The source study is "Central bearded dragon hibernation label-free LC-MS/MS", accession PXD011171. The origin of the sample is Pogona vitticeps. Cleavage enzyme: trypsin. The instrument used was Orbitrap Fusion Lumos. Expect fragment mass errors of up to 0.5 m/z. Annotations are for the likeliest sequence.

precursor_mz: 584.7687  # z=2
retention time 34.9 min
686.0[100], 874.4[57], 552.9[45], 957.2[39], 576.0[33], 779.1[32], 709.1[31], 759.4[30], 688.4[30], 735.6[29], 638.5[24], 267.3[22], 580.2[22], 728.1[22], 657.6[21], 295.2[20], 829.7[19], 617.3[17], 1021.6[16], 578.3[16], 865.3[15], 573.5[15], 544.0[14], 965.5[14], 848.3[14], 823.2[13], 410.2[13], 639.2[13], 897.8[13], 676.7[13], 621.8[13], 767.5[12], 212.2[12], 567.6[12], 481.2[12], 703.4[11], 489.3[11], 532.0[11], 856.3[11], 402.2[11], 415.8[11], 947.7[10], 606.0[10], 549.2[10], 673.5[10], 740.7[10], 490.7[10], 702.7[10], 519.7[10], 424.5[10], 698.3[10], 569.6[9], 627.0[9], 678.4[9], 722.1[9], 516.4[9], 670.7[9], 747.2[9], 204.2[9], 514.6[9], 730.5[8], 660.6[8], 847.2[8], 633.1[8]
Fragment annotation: 204.2 (y2) | 295.2 (b2) | 402.2 (y4) | 410.2 (b3) | 481.2 (b4) | 489.3 (y5) | 576.0 (precursor-H2O^2) | 617.3 (y6) | 688.4 (y7) | 759.4 (y8) | 767.5 (b7) | 874.4 (y9) | 965.5 (b9) | 1021.6 (y10)
Peptide call: M[+15.9949]FDAAKSPTGQ (0.99)
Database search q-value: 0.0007 | Order not fixed by the main ion series: P8-T9, G10-Q11